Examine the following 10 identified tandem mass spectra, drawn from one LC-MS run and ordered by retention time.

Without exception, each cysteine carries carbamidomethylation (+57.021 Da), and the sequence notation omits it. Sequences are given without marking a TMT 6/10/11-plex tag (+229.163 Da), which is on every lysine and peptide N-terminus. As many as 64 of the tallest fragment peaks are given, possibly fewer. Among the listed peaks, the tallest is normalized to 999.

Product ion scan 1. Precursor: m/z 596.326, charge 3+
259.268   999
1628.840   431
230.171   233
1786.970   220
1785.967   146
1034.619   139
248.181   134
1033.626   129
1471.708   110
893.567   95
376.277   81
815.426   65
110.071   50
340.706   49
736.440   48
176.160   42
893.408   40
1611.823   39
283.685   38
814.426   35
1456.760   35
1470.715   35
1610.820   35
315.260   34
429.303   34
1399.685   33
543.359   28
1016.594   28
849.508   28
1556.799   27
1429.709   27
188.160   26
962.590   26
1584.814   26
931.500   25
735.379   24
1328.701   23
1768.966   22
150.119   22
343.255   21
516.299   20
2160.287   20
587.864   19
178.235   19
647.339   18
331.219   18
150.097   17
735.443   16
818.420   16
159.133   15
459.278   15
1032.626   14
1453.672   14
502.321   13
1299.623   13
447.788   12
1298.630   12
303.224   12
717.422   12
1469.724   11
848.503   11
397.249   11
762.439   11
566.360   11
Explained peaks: {"y1": 376.277, "y3": 893.567, "b1": 331.219, "b3": 459.278, "b4": 516.299, "b5": 647.339, "b7": 893.408, "a1": 303.224, "p": 1785.967, "whole tag": 230.171, "p isotope": 1786.970}
First choice: TGAGMMDCKK via the M+1 peak
Confidence: fairly high
Other possibilities: none in contention
Backbone bonds with an ion: 6 of 9
Taxon: Bacillus subtilis

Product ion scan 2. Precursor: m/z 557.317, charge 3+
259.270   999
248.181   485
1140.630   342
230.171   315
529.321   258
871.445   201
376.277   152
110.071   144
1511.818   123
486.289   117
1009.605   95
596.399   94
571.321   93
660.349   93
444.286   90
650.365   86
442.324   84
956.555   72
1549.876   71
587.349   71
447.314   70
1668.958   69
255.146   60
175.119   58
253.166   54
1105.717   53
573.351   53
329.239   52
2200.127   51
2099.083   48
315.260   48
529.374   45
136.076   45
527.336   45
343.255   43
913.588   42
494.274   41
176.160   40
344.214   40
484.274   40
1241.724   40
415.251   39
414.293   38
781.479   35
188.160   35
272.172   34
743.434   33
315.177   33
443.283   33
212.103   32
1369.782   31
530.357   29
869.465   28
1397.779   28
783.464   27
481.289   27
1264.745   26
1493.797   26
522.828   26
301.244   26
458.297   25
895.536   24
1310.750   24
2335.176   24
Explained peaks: {"y1": 175.119, "y2": 272.172, "y5": 660.349, "y7": 871.445, "y9": 1140.630, "b1": 343.255, "b2": 414.293, "b3": 529.321, "b7": 1009.605, "b10": 1397.779, "y2-NH3": 255.146, "b5-NH3": 781.479, "a1": 315.260, "a10": 1369.782, "int LRPN": 481.289, "Y immonium": 136.076, "whole tag": 230.171}
First choice: IADLRPNPYQPR via the M+1 peak
Confidence: high
Other possibilities: none in contention
Backbone bonds with an ion: 7 of 11
Taxon: Bacillus subtilis

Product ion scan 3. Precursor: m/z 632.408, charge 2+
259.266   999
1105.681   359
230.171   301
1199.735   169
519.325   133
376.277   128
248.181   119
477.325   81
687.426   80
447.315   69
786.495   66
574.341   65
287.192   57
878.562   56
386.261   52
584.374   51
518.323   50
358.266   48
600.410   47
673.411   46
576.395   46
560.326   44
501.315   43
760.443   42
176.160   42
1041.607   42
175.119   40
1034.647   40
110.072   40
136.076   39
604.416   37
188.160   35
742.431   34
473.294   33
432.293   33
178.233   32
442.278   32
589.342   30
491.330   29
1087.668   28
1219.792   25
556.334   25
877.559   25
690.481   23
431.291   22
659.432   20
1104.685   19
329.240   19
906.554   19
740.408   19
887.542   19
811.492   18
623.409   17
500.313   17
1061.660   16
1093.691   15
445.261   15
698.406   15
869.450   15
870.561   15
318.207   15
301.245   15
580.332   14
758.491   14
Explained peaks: {"y1": 376.277, "y2": 477.325, "y3": 576.395, "y6": 877.559, "b1": 287.192, "b2": 386.261, "b3": 473.294, "b4": 574.341, "b5": 687.426, "b6": 786.495, "b7": 887.542, "b4-H2O": 556.334, "a2": 358.266, "a5": 659.432, "whole tag": 230.171, "y6 isotope": 878.562}
First choice: GVSTLVTK via the M+1 peak
Confidence: high
Other possibilities: none in contention
Backbone bonds with an ion: 7 of 7
Taxon: Bacillus subtilis

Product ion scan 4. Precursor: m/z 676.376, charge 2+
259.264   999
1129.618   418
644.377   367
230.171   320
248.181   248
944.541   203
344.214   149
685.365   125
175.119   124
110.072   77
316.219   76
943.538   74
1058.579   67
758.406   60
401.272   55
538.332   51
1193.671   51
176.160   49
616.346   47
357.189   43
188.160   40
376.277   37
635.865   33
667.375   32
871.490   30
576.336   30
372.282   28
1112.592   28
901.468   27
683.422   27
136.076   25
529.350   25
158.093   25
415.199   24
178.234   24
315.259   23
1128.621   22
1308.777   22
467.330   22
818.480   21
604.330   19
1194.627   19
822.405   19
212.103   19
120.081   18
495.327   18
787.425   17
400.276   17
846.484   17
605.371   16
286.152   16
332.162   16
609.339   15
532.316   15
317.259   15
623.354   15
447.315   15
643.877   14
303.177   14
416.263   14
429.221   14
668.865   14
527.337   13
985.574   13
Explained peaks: {"y1": 175.119, "y3": 303.177, "y4": 416.263, "y5": 529.350, "b1": 344.214, "b3": 604.330, "b5": 822.405, "y1-NH3": 158.093, "y3-NH3": 286.152, "y7-CH4SO": 683.422, "y8-CH4SO": 846.484, "y9-CH4SO": 943.538, "b5-CH4SO": 758.406, "b6-CH4SO": 871.490, "a1": 316.219, "a3": 576.336, "p-CH4SO^2": 643.877, "Y immonium": 136.076, "whole tag": 230.171, "p-CH4SO^2 isotope": 644.377, "y9-CH4SO isotope": 944.541}
First choice: NPYAM[+15.9949]ILAGR via the M+1 peak
Confidence: fairly high
Other possibilities: none in contention
Backbone bonds with an ion: 6 of 9
Taxon: Bacillus subtilis

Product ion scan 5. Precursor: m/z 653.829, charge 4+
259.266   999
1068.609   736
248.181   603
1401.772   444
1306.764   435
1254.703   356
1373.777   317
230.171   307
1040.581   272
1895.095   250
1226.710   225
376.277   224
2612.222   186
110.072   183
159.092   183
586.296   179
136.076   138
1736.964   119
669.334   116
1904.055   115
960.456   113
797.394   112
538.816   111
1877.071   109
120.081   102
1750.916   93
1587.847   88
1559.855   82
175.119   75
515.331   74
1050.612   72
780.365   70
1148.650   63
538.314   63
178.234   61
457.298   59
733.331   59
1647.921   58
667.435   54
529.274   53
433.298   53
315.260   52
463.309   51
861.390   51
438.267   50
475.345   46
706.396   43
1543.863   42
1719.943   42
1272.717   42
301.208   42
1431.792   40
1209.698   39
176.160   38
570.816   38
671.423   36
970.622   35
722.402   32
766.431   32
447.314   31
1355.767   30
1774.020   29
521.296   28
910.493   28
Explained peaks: {"y1": 175.119, "y4": 529.274, "y5": 586.296, "y6": 733.331, "y7": 861.390, "b1": 301.208, "b2": 438.267, "b7": 1254.703, "b8": 1401.772, "b9": 1587.847, "b10": 1750.916, "y6-CH4SO": 669.334, "y7-CH4SO": 797.394, "y8-CH4SO": 960.456, "b6-H2O": 1050.612, "a7": 1226.710, "a8": 1373.777, "a9": 1559.855, "H immonium": 110.072, "F immonium": 120.081, "Y immonium": 136.076, "W immonium": 159.092, "whole tag": 230.171}
First choice: AHTGKDWFWYQM[+15.9949]GPQER via the M+1 peak
Confidence: high
Other possibilities: none in contention
Backbone bonds with an ion: 10 of 16
Taxon: Bacillus subtilis

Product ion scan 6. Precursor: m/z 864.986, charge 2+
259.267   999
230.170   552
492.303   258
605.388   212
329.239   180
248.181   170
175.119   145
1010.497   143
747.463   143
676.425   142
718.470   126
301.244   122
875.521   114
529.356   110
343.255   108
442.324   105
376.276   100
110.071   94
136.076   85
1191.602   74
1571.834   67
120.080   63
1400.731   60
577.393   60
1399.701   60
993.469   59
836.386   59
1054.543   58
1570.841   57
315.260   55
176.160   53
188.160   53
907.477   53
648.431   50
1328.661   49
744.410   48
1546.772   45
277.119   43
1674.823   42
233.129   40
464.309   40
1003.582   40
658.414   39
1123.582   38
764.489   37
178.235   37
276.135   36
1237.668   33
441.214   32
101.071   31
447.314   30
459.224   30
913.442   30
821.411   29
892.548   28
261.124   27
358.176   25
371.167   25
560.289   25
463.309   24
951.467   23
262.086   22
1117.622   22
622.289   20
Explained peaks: {"y1": 175.119, "y7": 913.442, "y8": 1010.497, "y9": 1123.582, "b1": 329.239, "b2": 492.303, "b3": 605.388, "b4": 718.470, "y8-NH3": 993.469, "a1": 301.244, "a2": 464.309, "a3": 577.393, "int PPY": 358.176, "int PPYT": 459.224, "int PPYTY": 622.289, "Y immonium": 136.076, "whole tag": 230.170}
First choice: VYLLPPYTYVDR via the M+1 peak
Confidence: high
Other possibilities: none in contention
Backbone bonds with an ion: 6 of 11
Taxon: Bacillus subtilis

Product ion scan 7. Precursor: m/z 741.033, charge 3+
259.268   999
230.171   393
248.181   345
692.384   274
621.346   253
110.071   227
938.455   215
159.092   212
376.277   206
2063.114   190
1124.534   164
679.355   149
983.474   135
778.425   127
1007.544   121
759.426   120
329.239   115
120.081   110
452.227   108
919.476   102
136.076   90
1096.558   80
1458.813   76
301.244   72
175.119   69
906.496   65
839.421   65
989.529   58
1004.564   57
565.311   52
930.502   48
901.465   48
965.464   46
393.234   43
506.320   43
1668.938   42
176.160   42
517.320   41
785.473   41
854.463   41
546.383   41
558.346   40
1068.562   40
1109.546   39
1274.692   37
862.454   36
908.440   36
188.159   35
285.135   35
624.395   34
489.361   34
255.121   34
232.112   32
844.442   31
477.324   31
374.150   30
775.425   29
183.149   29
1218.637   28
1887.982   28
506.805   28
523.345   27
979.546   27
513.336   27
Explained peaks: {"y1": 175.119, "y4": 452.227, "y5": 565.311, "y6": 679.355, "y7": 778.425, "y8": 938.455, "y9": 1124.534, "b1": 393.234, "b2": 506.320, "b3": 621.346, "b4": 692.384, "b5": 839.421, "b7": 983.474, "b8": 1096.558, "b5-CH4SO": 775.425, "b6-CH4SO": 862.454, "b6-H2O": 908.440, "b7-CH4SO": 919.476, "b7-H2O": 965.464, "b9-CH4SO": 1218.637, "a8": 1068.562, "int CVN": 374.150, "Y immonium": 136.076, "W immonium": 159.092, "whole tag": 230.171}
First choice: YLDAM[+15.9949]SGLWCVNIGYGR via the M+1 peak
Confidence: high
Other possibilities: none in contention
Backbone bonds with an ion: 13 of 16
Taxon: Bacillus subtilis

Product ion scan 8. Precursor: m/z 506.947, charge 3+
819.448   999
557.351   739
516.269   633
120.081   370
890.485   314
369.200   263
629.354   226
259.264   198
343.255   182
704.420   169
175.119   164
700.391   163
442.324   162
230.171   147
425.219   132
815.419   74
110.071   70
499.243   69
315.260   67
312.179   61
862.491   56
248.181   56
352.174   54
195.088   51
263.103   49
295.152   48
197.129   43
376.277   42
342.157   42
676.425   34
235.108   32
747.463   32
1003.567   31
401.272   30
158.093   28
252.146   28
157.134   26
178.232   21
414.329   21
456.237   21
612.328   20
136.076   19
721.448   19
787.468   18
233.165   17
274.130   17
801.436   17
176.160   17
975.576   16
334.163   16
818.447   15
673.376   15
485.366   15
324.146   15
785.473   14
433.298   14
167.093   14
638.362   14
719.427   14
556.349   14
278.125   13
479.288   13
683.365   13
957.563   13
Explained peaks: {"y1": 175.119, "y2": 312.179, "y3": 369.200, "y4": 516.269, "y5": 629.354, "y6": 700.391, "y7": 815.419, "b1": 343.255, "b2": 442.324, "b3": 557.351, "b4": 704.420, "b5": 819.448, "b6": 890.485, "b7": 1003.567, "y1-NH3": 158.093, "y2-NH3": 295.152, "y3-NH3": 352.174, "y4-NH3": 499.243, "y5-NH3": 612.328, "y6-NH3": 683.365, "b5-H2O": 801.436, "a1": 315.260, "a2": 414.329, "a4": 676.425, "a6": 862.491, "a7": 975.576, "int GH-CO": 167.093, "int GH": 195.088, "int DF-CO": 235.108, "int DF": 263.103, "int FGH": 342.157, "H immonium": 110.071, "F immonium": 120.081, "whole tag": 230.171}
First choice: LVDFDALFGHR
Confidence: high
Other possibilities: none in contention
Backbone bonds with an ion: 10 of 10
Taxon: Bacillus subtilis
Specificity: one end was not made by the enzyme

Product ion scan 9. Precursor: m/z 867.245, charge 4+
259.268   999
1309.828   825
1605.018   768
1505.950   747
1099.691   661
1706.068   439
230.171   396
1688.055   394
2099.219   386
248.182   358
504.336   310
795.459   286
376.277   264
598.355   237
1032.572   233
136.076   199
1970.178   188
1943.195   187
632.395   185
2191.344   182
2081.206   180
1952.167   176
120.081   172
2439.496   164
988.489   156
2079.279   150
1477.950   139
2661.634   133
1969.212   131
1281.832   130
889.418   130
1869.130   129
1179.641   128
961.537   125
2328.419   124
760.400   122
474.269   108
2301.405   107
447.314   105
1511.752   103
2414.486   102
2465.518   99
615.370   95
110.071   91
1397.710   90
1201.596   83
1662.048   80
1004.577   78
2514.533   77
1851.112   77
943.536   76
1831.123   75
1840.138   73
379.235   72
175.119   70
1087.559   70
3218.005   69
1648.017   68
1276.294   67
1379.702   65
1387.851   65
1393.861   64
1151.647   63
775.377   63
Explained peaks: {"y1": 376.277, "y2": 447.314, "y3": 504.336, "y4": 632.395, "y5": 795.459, "b6": 1099.691, "b8": 1309.828, "b10": 1505.950, "b11": 1605.018, "b12": 1706.068, "b13": 1869.130, "b14": 1970.178, "b15": 2099.219, "y4-NH3": 615.370, "b12-H2O": 1688.055, "b13-H2O": 1851.112, "b14-H2O": 1952.167, "b15-H2O": 2081.206, "a8": 1281.832, "a10": 1477.950, "Y immonium": 136.076, "whole tag": 230.171}
First choice: VVENAKPLPVVTYTEICNLAYQGAK via the M+1 peak
Confidence: fairly high
Other possibilities: none in contention
Backbone bonds with an ion: 13 of 24
Taxon: Bacillus subtilis

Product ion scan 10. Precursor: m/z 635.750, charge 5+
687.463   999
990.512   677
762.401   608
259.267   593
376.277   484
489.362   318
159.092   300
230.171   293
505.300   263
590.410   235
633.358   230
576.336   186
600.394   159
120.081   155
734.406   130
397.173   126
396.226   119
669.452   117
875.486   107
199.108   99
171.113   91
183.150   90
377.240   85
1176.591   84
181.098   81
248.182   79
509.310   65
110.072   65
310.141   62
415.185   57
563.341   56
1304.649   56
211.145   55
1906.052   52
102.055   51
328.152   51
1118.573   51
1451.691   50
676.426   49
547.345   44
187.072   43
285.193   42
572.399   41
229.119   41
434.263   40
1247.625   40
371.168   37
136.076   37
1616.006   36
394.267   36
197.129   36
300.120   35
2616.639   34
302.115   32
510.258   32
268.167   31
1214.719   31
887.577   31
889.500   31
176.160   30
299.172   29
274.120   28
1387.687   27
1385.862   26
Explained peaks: {"y1": 376.277, "y2": 489.362, "y3": 590.410, "y4": 687.463, "y6": 887.577, "y9": 1214.719, "b1": 377.240, "b2": 505.300, "b3": 576.336, "b4": 633.358, "b5": 762.401, "b6": 875.486, "b7": 990.512, "b8": 1176.591, "b9": 1247.625, "b10": 1304.649, "b11": 1451.691, "y3-H2O": 572.399, "y4-H2O": 669.452, "b11-CH4SO": 1387.687, "a5": 734.406, "int LG": 171.113, "int PT-H2O": 181.098, "int PL-CO": 183.150, "int GE": 187.072, "int PT": 199.108, "int PL": 211.145, "int LD": 229.119, "int PLG": 268.167, "int DW-CO": 274.120, "int LGQ": 299.172, "int DW": 302.115, "int PTE-H2O": 310.141, "int PTE": 328.152, "int PLGQ": 396.226, "int GELD": 415.185, "int PLGQL": 509.310, "E immonium": 102.055, "F immonium": 120.081, "W immonium": 159.092, "whole tag": 230.171}
First choice: FQAGELDWAGM[+15.9949]PLGQLPTESLPTLK via the M+1 peak
Confidence: high
Other possibilities: none in contention
Backbone bonds with an ion: 17 of 24
Taxon: Bacillus subtilis

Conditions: This one is from Bacillus subtilis PY79. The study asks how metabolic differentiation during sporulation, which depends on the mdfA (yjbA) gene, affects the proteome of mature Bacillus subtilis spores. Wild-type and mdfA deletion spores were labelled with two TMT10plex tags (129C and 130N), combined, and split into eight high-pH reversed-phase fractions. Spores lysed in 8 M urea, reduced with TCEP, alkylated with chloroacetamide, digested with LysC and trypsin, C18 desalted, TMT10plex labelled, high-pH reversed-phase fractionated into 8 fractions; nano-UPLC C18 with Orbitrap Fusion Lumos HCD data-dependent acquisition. Sample conditions: strain: PY79; material: mature spores; extract: high pH reversed-phase peptide fraction; fraction: 6. The peptides come from proteins digested with trypsin.